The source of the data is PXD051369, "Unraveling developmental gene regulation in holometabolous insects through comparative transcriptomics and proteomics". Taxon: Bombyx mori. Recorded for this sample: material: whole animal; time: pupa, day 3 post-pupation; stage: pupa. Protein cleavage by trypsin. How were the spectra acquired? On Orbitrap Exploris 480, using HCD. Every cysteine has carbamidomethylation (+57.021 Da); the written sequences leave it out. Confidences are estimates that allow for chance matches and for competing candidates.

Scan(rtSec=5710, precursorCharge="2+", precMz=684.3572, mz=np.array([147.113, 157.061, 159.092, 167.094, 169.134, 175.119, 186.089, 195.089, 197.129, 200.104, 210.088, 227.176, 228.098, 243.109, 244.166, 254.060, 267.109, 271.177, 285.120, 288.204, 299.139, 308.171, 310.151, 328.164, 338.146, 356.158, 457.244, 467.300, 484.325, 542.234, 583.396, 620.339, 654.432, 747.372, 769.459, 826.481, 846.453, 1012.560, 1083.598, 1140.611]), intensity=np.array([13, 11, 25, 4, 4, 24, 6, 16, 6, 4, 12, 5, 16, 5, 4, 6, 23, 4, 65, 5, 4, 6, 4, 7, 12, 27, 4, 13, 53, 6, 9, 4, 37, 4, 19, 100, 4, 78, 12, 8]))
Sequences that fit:
1) [+42.0106]-GGAGAWGDAVPVLR | favoured
Observed mass: 1366.700 Da
Peak labels:
b2	157.06
imm W	159.09
int(VP-CO)	169.13
y1	175.12
int(GAG)	186.09
int(VP)	197.13
a3	200.10
b3-H2O	210.09
b3	228.10
b4-H2O	267.11
y2-NH3	271.18
b4	285.12
y2	288.20
a5	328.16
b5-H2O	338.15
b5	356.16
y4-NH3	467.30
y4	484.33
b6	542.23
y5	583.40
y6	654.43
y7	769.46
y8	826.48
y9	1012.56
y10	1083.60
y11	1140.61